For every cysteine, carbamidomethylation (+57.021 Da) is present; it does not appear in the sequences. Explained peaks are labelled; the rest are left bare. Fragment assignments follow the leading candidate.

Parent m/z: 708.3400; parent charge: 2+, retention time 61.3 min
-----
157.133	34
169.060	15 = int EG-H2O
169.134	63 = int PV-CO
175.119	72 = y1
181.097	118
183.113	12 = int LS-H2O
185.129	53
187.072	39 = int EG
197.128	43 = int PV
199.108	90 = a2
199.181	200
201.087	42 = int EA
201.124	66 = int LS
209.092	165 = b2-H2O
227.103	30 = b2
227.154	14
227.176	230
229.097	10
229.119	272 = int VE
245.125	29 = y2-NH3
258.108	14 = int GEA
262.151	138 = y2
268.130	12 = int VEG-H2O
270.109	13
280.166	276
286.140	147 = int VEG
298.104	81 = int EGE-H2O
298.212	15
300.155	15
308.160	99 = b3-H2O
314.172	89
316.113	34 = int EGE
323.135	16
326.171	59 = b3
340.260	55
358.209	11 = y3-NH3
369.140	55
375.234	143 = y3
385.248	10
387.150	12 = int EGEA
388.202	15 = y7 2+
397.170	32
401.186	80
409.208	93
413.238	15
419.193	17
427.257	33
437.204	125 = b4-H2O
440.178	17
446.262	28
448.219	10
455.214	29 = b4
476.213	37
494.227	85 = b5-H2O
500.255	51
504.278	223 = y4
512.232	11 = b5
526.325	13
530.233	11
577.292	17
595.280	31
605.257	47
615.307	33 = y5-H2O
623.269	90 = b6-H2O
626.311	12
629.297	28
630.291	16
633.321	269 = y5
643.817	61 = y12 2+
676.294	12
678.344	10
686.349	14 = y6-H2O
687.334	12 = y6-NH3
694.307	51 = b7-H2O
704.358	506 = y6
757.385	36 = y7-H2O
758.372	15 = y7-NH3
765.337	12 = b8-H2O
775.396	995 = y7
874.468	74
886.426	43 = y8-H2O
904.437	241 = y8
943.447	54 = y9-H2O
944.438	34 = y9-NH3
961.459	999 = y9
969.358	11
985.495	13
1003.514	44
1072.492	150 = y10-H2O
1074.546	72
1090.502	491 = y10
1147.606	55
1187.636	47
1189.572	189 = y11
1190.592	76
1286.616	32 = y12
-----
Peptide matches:
* EPVEGEAAEELSR [0.99]
Mods: none
Elemental formula: C58H94N16O25
Calculated mass: 1414.6576 Da
Backbone bonds with an ion: 12 of 12
Organism: Homo sapiens
Measured neutral mass: 1414.665 Da
Order taken from the database: none

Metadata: This sample is of Homo sapiens origin. Fragmentation was done with HCD.